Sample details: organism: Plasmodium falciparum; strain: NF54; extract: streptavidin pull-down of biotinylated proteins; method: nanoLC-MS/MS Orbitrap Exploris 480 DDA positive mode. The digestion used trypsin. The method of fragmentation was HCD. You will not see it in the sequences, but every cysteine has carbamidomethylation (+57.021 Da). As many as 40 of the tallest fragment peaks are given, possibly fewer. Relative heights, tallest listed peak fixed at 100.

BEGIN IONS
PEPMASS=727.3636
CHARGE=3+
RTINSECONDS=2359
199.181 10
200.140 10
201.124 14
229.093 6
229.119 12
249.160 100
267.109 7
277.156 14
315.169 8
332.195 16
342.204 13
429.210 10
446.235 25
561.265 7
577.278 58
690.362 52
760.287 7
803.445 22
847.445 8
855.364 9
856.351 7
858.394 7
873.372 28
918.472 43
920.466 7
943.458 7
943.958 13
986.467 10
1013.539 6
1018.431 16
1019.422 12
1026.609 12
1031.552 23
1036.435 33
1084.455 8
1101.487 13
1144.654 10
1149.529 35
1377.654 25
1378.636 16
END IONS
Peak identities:
mz,ion
332.20,y3 +NAK
446.24,y4 +N
577.28,y5 +M
690.36,y6 +L
803.45,y7 +I
918.47,y8 +D
1031.55,y9 +I
1144.65,y10 +I
277.16,b2 +YI
873.37,b7
1036.44,b8 +Y
1149.53,b9 +I
1377.65,b11 +ID
200.14,y2-H2O
201.12,y2-NH3
315.17,y3-NH3
429.21,y4-NH3
1013.54,y9-H2O
943.46,y16-H2O++
943.96,y16-NH3++
855.36,b7-H2O
856.35,b7-NH3
1018.43,b8-H2O
1019.42,b8-NH3
249.16,a2
229.09,int(NN)
229.12,int(ID)
267.11,int(EH)
342.20,int(IID)
Sequences that fit:
* YIQDEHSYIIDILMNNAK	0.99
Modifications: none
Calculated monoisotopic mass: 2179.0620 Da
Bond coverage: 10 of 17
Observed mass: 2179.069 Da
Order not shown by the fragments: Y1-I2, Q3-S7, N16-K18